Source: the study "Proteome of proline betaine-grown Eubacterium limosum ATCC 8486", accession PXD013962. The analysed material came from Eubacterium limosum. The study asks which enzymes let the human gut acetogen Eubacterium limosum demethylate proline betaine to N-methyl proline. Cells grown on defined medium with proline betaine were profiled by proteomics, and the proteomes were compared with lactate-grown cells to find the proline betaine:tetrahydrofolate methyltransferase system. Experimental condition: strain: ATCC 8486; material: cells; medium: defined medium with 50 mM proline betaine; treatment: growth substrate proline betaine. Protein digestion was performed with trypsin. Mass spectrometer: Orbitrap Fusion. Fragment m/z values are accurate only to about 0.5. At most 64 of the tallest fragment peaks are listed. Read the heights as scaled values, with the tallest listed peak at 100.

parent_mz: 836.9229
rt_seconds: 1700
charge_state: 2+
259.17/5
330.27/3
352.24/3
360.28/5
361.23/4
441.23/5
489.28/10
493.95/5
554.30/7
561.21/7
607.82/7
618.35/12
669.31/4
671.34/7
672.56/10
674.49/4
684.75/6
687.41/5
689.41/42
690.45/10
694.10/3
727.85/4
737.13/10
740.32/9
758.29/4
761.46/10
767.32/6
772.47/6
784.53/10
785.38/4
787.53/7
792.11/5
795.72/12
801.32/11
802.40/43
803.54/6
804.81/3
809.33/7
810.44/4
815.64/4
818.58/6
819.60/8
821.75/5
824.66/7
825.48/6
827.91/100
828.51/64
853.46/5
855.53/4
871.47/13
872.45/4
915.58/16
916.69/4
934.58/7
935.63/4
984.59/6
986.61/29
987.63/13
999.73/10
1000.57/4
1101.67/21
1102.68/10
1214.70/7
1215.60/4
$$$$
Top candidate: EAEELDALIAEEGRK (99%)
Molecular formula: C70H117N19O28; Theoretical neutral mass: 1671.8315 Da; Mass error: -0.2 ppm; Protein: Glutamyl-tRNA(Gln) amidotransferase subunit A (gatA, A0AAC9QVC8); Location: 54-68; Observed mass: 1671.831 Da
Peak assignments:
ion	m/z
b3+	330.27
y3+	360.28
b4-H2O+	441.23
y4+	489.28
y9++	493.95
b5-H2O+	554.30
y5+	618.35
b6-H2O+	669.31
y6-H2O+	671.34
y12++	672.56
b6+	687.41
y6+	689.41
y6+ 13C	690.45
y13++	737.13
b7-H2O+	740.32
b7+	758.29
y14++	772.47
y7-H2O+	784.53
y7+	802.40
y7+ 13C	803.54
precursor-H2O++	827.91
b8-H2O+	853.46
b8+	871.47
b8+ 13C	872.45
y8+	915.58
y8+ 13C	916.69
b9+	984.59
y9+	986.61
y9+ 13C	987.63
y10+	1101.67
y10+ 13C	1102.68
y11+	1214.70
y11+ 13C	1215.60